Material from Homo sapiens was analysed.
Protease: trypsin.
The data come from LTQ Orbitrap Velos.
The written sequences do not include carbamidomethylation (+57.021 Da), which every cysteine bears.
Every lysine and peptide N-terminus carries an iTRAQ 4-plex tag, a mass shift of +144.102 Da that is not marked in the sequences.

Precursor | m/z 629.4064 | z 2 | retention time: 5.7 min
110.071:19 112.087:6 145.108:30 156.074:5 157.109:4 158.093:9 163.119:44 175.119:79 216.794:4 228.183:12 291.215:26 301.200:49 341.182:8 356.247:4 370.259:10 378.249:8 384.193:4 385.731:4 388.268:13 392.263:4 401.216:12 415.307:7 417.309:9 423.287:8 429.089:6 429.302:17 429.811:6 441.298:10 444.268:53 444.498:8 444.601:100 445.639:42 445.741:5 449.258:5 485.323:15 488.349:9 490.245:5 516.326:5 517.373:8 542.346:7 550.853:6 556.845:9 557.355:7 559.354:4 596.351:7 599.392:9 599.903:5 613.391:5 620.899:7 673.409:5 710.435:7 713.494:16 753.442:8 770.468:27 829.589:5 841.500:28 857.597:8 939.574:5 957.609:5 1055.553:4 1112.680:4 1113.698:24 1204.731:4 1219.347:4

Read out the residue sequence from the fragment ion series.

For the precursor at m/z 629.4064 in charge state 2+, the neutral mass is 1256.798 Da.

y series, read from the C-terminus, starting from water plus a proton (19.018):
y1 175.119: +156.101 = R
y3 401.216: +226.097 = perhaps E + P (order unknown)
y4 673.409: +272.193 = K(+144.10)
y5 770.468: +97.059 = P
y6 841.500: +71.032 = A
Final y -> MH+: 416.31 = K(+144.10) with the terminal +144.10

b series from the N-terminal end, starting value H+ (1.007):
b1 417.309: +416.302 = K(+144.10) with the terminal +144.10
b2 488.349: +71.040 = A
b4 857.597: +369.248 = perhaps K(+144.10) + P (order unknown)
Gap between the last b ion and the whole peptide (MH+, less water): 382.20 = an open gap

These singly charged ions give only part of the sequence: KAPK[gap 226.097]R.

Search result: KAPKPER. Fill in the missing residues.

PE accounts for the 226.097 gap (calc. 226.095).
Total: 1256.793 Da calculated, 1256.798 Da from the precursor.

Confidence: 0.95
Fragment matches: y1 175.119 | cleaved tag 145.108 | y6 841.500 | y5 770.468 | b4++ 429.302 | y3 401.216 | APK internal 441.298 | y1-NH3 158.093 | b1 417.309 | b2 488.349 | b4 857.597 | y5-NH3 753.442 | p-NH3++ 620.899 | b6++ 542.346 | PKPE internal 596.351 | immonium R-NH3 112.087 | y4 673.409 | y3-NH3 384.193 | y5++ 385.731 | y1-H2O 157.109